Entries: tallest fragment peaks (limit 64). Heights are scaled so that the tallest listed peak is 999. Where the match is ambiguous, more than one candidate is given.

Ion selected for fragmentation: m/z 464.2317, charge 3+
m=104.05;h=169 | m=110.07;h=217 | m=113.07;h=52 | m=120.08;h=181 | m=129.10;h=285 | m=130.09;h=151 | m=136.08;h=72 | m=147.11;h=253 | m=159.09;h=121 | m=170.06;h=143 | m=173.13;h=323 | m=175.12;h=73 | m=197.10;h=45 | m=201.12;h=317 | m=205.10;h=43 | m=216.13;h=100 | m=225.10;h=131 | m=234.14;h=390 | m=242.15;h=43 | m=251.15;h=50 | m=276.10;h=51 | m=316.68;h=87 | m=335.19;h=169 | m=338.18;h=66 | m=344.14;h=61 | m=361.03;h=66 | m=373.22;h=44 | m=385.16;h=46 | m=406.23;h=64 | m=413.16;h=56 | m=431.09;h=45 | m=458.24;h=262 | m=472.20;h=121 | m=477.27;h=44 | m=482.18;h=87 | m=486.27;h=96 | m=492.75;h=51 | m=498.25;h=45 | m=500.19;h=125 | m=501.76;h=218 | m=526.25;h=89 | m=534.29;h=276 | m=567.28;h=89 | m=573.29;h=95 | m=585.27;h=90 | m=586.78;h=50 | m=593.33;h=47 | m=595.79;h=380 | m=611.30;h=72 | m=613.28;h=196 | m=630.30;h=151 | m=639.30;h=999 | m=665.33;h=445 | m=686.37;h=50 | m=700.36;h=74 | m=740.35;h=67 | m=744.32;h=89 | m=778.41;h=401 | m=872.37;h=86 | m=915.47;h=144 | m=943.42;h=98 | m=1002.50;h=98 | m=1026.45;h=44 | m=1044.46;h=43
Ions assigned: 147.11 y1; 234.14 y2; 335.19 y3; 406.23 y4; 477.27 y5; 534.29 y6; 665.33 y7; 778.41 y8; 915.47 y9; 458.24 y9²⁺; 1002.50 y10; 501.76 y10²⁺; 567.28 y11²⁺; 595.79 y12²⁺; 639.30 y13²⁺; 201.12 b2; 613.28 b6; 129.10 y1-H2O; 130.09 y1-NH3; 216.13 y2-H2O; 492.75 y10-H2O²⁺; 586.78 y12-H2O²⁺; 630.30 y13-H2O²⁺; 173.13 a2; 197.10 int. SH-CO; 225.10 int. SH; 251.15 int. HL; 276.10 int. SGM; 338.18 int. SHL; 413.16 int. GMSH; 104.05 Imm-M; 110.07 Imm-H
Proposed peptide: ISGMSHLMGAATSK 0.99
Modified residues: none
Elemental formula: C57H99N17O19S2
Calculated monoisotopic mass: 1389.6745 Da
Precursor mass error: -0.9 ppm
Share of listed intensity explained: 73%
Bonds covered: 13 of 13
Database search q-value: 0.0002

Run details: The sample was taken from Methylocystis hydrogenophila. The sample: strain: SC2; material: cells. The peptides come from proteins digested with trypsin. Spectrometer: Q Exactive.